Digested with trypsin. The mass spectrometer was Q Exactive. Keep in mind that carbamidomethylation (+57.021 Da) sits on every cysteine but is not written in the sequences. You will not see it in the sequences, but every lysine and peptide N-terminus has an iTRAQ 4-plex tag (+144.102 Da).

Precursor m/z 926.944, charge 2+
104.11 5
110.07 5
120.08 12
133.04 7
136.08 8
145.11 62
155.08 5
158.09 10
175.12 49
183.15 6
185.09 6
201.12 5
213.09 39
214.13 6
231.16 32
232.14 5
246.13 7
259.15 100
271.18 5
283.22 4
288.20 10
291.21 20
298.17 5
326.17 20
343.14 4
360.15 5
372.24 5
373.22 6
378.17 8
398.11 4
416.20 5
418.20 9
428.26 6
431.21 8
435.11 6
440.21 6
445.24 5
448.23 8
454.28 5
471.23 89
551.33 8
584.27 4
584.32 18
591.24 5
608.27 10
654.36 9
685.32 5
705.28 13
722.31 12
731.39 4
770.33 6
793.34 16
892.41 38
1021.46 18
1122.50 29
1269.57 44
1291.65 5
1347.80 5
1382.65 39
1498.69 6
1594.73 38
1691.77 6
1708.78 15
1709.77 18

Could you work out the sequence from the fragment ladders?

Precursor neutral mass is 1851.873 Da (m/z 926.944, charge state 2+).

y ions in order from the C-terminus, measured from water plus a proton (19.018):
y1 175.12: +156.10 = R
y2 288.20: +113.08 = L/I
y3 448.23: +160.03 = C(+57.02)
y4 608.27: +160.04 = C(+57.02)
y5 722.31: +114.04 = N
y6 793.34: +71.03 = A
y7 892.41: +99.07 = V
y8 1021.46: +129.05 = E
y9 1122.50: +101.04 = T
y10 1269.57: +147.07 = F
y11 1382.65: +113.08 = L/I
y13 1594.73: +212.08 = a gap that fits D + P (order open)
Last y ion to whole peptide (MH+): 258.15 = N with the terminal +144.10

b series, N-terminal residue first, counted from a proton (1.007):
b1 259.15: +258.14 = N with the terminal +144.10
b3 471.23: +212.08 = a gap that fits D + P (order open)
b4 584.32: +113.09 = L/I
b5 731.39: +147.07 = F

Combined: N<212.08>LFTEVANCCLR. These steps give only the mass of each gap. I and L are not distinguished.

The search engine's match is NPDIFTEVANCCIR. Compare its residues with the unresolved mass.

PD weighs 212.080, for the gap of 212.08.
Peptide mass: 1851.873 Da (calculated).

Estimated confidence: confident, 99%
Peak assignments: y1 175.12, y2 288.20, y3 448.23, y4 608.27, y5 722.31, y6 793.34, y7 892.41, y8 1021.46, y9 1122.50, y10 1269.57, y11 1382.65, y13 1594.73, b1 259.15, b3 471.23, b4 584.32, b5 731.39, y1-NH3 158.09, y2-NH3 271.18, y3-NH3 431.21, y4-NH3 591.24, y5-NH3 705.28, a1 231.16, internal-PD-CO 185.09, internal-PD 213.09, internal-PDI 326.17, internal-FTE-H2O 360.15, internal-FTE 378.17, internal-NCC 435.11, immonium F 120.08, immonium C(cam) 133.04, intact tag 145.11